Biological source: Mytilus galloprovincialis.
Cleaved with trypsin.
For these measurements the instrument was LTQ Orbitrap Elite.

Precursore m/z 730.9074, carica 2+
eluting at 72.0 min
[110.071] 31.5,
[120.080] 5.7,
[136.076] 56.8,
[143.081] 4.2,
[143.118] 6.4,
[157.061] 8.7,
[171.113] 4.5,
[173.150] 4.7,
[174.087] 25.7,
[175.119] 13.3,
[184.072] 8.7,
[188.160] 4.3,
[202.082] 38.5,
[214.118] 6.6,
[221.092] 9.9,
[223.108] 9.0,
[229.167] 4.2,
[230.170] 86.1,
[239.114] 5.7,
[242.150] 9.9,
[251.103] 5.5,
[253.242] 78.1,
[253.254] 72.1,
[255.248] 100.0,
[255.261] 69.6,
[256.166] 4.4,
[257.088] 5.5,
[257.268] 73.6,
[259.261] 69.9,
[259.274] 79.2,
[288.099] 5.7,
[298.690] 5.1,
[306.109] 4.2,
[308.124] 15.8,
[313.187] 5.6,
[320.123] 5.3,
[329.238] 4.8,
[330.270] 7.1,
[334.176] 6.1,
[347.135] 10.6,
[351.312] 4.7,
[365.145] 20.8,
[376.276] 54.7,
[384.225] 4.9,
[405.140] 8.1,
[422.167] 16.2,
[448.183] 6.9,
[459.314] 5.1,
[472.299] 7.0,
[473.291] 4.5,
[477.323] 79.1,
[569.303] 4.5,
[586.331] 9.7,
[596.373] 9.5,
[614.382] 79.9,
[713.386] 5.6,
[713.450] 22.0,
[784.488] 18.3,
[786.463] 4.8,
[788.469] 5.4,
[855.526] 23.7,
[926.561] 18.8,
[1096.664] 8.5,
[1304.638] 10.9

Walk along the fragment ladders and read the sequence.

The neutral mass of the precursor (m/z 730.9074, 2+) is 1459.800 Da.

y series, read from the C-terminus, beginning at water plus a proton (19.018):
y1 376.276: +357.258 = K(+229.16)
y2 477.323: +101.047 = T
y3 614.382: +137.059 = H
y4 713.450: +99.068 = V
y5 784.488: +71.038 = A
y6 855.526: +71.038 = A
y7 926.561: +71.035 = A
y9 1096.664: +170.103 = a gap, perhaps A + V, or G + L/I
Spacing between the final y ion and MH+: 364.14 = a stretch of undetermined residues

The b series is read from the N-terminus and starts from a proton (1.007):
b2 202.082: +201.075 = a gap, perhaps N + S
b3 365.145: +163.063 = Y
b4 422.167: +57.022 = G

Across the two ladders, b 422.167 to the complement of y 926.561: 113.09 = L/I

What the steps support is {201.075}YGLAAAVHTK[TMT6plex]; they leave the rest open. Any L could be I.

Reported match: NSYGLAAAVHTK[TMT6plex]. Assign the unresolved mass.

NS weighs 201.075, for the gap of 201.075.
Whole peptide: calculated 1459.799 Da, measured 1459.800.

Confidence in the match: almost certain, 99%
Matched peaks:
  376.276 y1
  477.323 y2
  614.382 y3
  713.450 y4
  784.488 y5
  855.526 y6
  926.561 y7
  1096.664 y9
  202.082 b2
  365.145 b3
  422.167 b4
  459.314 y2-H2O
  596.373 y3-H2O
  184.072 b2-H2O
  347.135 b3-H2O
  405.140 b4-NH3
  174.087 a2
  214.118 AAA internal
  242.150 GLA internal
  256.166 LAA internal
  308.124 SYG internal
  313.187 GLAA internal
  334.176 YGL internal
  110.071 H immonium
  136.076 Y immonium
  230.170 intact tag